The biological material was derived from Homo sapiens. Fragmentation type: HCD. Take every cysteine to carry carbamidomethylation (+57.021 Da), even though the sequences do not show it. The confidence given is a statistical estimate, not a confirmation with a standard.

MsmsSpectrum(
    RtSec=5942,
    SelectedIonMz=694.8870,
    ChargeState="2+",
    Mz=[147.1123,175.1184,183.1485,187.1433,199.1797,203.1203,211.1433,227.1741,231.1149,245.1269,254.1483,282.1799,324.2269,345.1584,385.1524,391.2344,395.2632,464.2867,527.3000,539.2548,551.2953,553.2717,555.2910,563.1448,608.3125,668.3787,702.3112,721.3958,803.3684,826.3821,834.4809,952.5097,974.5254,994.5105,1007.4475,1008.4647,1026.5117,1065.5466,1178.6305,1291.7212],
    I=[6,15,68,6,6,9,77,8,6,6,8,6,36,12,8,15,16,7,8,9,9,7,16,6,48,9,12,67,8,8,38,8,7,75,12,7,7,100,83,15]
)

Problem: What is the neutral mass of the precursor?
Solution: A neutral mass of 1387.759 Da follows from (m/z − 1.00728) × 2.

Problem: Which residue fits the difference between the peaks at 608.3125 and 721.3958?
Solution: Delta = 113.0833; match: leucine or isoleucine (L/I) (residue mass 113.0841).

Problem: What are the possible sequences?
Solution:
#1 PLLACIIGTQFR	0.99

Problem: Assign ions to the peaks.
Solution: 175.12 -> y1; 183.15 -> a2; 199.18 -> LL-CO internal; 211.14 -> b2; 227.17 -> LL internal; 324.23 -> b3; 345.16 -> LAC internal; 395.26 -> b4; 527.30 -> a5; 551.30 -> y4; 555.29 -> b5; 608.31 -> y5; 668.38 -> b6; 721.40 -> y6; 834.48 -> y7; 994.51 -> y8; 1065.55 -> y9; 1178.63 -> y10; 1291.72 -> y11

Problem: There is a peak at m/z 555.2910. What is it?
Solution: Ion b5 is the peak at m/z 555.2910: the first 5 residues (PLLAC), charge 1+.